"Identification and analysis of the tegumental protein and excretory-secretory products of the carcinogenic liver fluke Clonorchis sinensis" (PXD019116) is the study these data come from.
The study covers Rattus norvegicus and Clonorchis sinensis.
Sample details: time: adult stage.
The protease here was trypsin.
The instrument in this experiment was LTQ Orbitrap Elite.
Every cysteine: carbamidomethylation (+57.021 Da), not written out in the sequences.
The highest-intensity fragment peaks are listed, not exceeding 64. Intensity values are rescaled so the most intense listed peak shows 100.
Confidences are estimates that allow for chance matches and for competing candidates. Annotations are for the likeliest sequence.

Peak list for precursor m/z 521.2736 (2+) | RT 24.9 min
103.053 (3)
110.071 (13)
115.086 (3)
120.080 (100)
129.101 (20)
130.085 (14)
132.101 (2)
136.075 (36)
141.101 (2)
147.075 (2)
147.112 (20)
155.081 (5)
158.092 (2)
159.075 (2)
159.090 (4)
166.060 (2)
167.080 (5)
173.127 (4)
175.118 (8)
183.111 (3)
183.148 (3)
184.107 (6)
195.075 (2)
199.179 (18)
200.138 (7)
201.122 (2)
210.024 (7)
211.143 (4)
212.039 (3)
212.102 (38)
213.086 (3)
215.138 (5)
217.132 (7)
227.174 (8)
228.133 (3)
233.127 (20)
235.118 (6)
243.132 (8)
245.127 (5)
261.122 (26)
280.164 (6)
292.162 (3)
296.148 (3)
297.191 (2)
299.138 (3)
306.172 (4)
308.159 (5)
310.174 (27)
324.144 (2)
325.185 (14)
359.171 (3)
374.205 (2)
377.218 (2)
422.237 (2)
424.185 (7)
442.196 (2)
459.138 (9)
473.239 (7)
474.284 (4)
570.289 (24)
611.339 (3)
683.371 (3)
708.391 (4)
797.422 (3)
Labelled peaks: 120.080: imm F, 212.102: internal PN, 136.075: imm Y, 310.174: y2, 261.122: internal PY, 570.289: y4, 147.112: y1, 129.101: y1-H2O, 233.127: internal PY-CO, 130.085: y1-NH3, 325.185: internal PNL, 217.132: a2, 473.239: y3, 424.185: internal PYY, 200.138: internal NL-CO, 184.107: internal PN-CO, 245.127: b2, 211.143: internal LP, 797.422: y6, 359.171: b3, 183.148: internal LP-CO, 228.133: internal NL, 292.162: y2-H2O, 683.371: y5, 374.205: internal LPY, 422.237: internal PNLP
Best match: FPNLPYYK [confident]
PTMs: none
Monoisotopic mass: 1040.5331 Da
Cleavages seen: 6 of 7
Species: Clonorchis sinensis
Measured neutral mass: 1040.533 Da
Peptide ends: one end was not made by the enzyme
Order not shown by the fragments: F1-P2